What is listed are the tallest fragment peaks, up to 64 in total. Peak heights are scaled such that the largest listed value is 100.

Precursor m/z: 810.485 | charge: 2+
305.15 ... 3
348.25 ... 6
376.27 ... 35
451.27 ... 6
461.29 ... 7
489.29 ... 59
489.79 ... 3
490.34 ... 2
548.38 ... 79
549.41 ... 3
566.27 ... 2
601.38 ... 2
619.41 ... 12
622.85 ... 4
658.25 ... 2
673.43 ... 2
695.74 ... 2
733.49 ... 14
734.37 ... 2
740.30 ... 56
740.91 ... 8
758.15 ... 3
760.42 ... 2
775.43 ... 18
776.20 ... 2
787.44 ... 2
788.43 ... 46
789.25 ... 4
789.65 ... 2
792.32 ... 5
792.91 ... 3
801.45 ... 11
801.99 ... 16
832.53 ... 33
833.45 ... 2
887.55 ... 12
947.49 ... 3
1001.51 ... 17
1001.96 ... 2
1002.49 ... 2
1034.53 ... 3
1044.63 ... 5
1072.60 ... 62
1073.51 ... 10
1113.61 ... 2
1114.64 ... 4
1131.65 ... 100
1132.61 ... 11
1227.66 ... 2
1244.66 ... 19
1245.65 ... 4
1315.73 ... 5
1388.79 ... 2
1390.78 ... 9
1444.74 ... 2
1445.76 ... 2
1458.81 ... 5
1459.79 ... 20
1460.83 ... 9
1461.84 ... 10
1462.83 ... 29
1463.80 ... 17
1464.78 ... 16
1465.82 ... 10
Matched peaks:
451.27 → y1+
548.38 → y2+
619.41 → y3+
733.49 → y4+
832.53 → y5+
947.49 → y6+
1034.53 → y7+
1131.65 → y8+
1244.66 → y9+
622.85 → y9++
376.27 → b1+
489.29 → b2+
673.43 → b4+
788.43 → b5+
887.55 → b6+
1001.51 → b7+
1072.60 → b8+
601.38 → y3-H2O+
1113.61 → y8-H2O+
1114.64 → y8-NH3+
1227.66 → y9-NH3+
348.25 → a1+
461.29 → a2+
760.42 → a5+
1044.63 → a8+
801.45 → prec-H2O++
549.41 → y2+ 13C
734.37 → y4+ 13C
789.25 → b5+ 13C
833.45 → y5+ 13C
1073.51 → b8+ 13C
1132.61 → y8+ 13C
1245.65 → y9+ 13C
Call: [TMTpro]-ALPSDVNAPK[TMTpro]
How sure: secure, 99%
Modifications: a TMTpro tag on the N-terminus and a TMTpro tag on K10 | Chemical formula: C60[13C]14H124N14[15N]4O21 | Calculated mass: 1618.9540 Da | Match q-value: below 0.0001 | Taxon: Streptomyces formicae

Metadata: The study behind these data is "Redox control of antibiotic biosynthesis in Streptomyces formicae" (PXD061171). Sample from Streptomyces formicae. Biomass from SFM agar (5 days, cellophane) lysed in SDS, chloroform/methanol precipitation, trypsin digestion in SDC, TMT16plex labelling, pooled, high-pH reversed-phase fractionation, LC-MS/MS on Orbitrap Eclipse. The sample: material: whole-cell biomass; medium: SFM agar; time: 5 days growth. Cleaved with trypsin. Measured on Orbitrap Eclipse (CID). The fragment scans are low resolution (about ±0.5 m/z).